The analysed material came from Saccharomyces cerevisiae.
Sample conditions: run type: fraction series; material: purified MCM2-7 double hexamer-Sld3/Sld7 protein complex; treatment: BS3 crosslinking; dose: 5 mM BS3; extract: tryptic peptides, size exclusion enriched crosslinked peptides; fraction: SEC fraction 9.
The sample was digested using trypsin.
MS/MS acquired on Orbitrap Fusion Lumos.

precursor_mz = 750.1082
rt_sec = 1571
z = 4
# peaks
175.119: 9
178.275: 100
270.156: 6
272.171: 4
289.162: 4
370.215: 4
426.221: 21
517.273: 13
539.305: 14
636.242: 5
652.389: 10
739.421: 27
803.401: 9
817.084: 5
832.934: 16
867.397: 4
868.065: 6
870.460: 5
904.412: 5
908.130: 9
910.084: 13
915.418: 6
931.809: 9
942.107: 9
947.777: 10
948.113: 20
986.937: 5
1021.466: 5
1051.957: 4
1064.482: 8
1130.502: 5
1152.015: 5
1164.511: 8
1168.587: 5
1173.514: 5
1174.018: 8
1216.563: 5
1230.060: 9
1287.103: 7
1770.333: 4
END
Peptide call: GVIQEP[Oxidation]ARCERIDCNEPNSMSLIHNR (prob. 90%)
Mass error: +0.7 ppm
Source protein: DNA replication licensing factor MCM4 (MCM4, P30665)
Residues: 363-388
Observed mass: 2996.404 Da
Stretches of unproven order: G1-V2, E5-E16, P17-S19
Fragment annotation: 175.119 [y1] | 270.156 [y4²⁺] | 289.162 [y2] | 370.215 [y6²⁺] | 426.221 [y3] | 539.305 [y4] | 652.389 [y5] | 739.421 [y6] | 867.397 [y22³⁺] | 870.460 [y7] | 910.084 [y23³⁺] | 915.418 [b16²⁺] | 947.777 [y24³⁺] | 948.113 [y24³⁺ M+1] | 1064.482 [b19²⁺] | 1164.511 [b21-H2O²⁺] | 1168.587 [y10] | 1173.514 [b21²⁺] | 1174.018 [b21²⁺ M+1] | 1230.060 [b22²⁺]